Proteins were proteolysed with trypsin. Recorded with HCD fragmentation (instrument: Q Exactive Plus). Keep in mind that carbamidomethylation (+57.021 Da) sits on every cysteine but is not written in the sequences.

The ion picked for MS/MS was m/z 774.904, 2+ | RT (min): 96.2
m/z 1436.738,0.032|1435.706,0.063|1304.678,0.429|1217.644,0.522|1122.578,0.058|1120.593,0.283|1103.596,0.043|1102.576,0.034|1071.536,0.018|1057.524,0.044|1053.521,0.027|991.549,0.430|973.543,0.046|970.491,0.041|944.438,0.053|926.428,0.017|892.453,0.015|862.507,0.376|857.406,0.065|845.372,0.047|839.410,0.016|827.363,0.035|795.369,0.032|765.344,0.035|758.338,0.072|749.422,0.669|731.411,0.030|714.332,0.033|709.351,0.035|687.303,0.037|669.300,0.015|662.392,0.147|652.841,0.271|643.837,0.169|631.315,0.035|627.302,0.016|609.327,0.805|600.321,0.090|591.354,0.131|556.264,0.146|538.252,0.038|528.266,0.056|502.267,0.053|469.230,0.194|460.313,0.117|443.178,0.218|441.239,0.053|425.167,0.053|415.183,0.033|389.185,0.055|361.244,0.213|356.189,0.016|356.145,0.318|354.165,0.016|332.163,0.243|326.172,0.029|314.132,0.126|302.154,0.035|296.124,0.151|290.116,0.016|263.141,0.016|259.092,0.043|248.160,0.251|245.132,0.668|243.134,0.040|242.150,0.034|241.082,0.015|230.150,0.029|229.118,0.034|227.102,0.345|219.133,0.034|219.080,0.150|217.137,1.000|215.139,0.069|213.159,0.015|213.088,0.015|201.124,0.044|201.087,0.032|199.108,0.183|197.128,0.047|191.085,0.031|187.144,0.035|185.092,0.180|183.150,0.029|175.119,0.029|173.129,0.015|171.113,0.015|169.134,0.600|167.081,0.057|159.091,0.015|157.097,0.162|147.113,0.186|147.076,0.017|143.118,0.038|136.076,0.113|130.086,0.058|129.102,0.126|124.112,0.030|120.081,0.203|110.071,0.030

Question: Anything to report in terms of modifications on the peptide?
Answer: No, none.

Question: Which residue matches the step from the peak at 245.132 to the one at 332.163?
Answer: Spacing 87.031 -> serine (S), residue mass 87.032.

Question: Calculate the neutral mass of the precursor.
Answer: From (m/z − 1.00728) × 2 we get 1547.793 Da.

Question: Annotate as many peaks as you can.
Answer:
- y1-H2O, 129.102
- y1-NH3, 130.086
- y1, 147.113
- int. SP-CO, 157.097
- int. SP-H2O, 167.081
- int. IS-CO, 173.129
- int. SP, 185.092
- int. LT-CO, 187.144
- int. MS-CO, 191.085
- int. LT-H2O, 197.128
- int. PE-CO, 199.108
- int. IS, 201.124
- int. VL, 213.159
- int. LT, 215.139
- a2, 217.137
- int. MS, 219.080
- int. PE, 227.102
- y2-H2O, 230.150
- int. EE-H2O, 241.082
- int. EI, 243.134
- b2, 245.132
- y2, 248.160
- int. EE, 259.092
- int. SAM, 290.116
- int. SPE-H2O, 296.124
- int. AMV, 302.154
- int. SPE, 314.132
- b3, 332.163
- int. PEE, 356.145
- y3, 361.244
- int. SAMV, 389.185
- int. SPEE, 443.178
- y4, 460.313
- int. PEEI, 469.230
- int. PEEIS, 556.264
- y5, 591.354
- y11-H2O++, 600.321
- y11++, 609.327
- int. PEEISA, 627.302
- y12-H2O++, 643.837
- y12++, 652.841
- y6, 662.392
- b6, 687.303
- y13-H2O++, 709.351
- y7-H2O, 731.411
- y7, 749.422
- y8, 862.507
- y9-H2O, 973.543
- y9, 991.549
- y10-H2O, 1102.576
- y10, 1120.593
- y11, 1217.644
- y12, 1304.678
- y13, 1435.706

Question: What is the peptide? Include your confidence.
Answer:
  IMSPEEISAMVLTK, confident

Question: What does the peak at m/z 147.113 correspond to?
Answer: The m/z 147.113 peak is y1, meaning the last residue (K), charge 1+.